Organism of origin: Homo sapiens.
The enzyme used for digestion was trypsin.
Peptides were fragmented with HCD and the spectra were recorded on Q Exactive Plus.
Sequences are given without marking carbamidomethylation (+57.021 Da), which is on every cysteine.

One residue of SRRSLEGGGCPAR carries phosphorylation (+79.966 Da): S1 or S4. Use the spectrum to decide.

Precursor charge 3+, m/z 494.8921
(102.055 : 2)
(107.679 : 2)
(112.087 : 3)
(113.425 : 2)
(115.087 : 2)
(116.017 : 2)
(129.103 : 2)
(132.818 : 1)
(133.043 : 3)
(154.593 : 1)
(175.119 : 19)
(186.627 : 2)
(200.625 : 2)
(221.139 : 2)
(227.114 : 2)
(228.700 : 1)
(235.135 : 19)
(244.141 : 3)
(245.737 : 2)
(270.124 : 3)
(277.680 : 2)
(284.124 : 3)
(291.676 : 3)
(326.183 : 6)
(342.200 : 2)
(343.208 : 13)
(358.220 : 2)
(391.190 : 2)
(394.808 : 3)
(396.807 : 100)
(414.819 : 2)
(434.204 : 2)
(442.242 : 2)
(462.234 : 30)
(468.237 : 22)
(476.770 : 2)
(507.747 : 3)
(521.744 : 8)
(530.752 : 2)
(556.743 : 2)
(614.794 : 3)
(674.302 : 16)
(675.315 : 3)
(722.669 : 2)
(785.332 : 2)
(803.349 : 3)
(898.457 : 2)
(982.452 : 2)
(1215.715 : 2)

Modification at S4 explains b3²⁺ at 200.625 and b2 at 244.141; modification at S1 does not. S4 carries the modification: SRRS[+79.9663]LEGGGCPAR.

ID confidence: very high
Fragment matches: Imm-E (102.055); Imm-R-NH3 (112.087); Imm-C(cam) (133.043); y1 (175.119); b3²⁺ (200.625); b2-NH3 (227.114); b4-H3PO4²⁺ (235.135); b2 (244.141); b4²⁺ (284.124); b5-H3PO4²⁺ (291.676); y3-NH3 (326.183); y3 (343.208); p-H3PO4³⁺ (462.234); b10-H3PO4²⁺ (521.744); y7 (674.302); y8-H2O (785.332); y8 (803.349)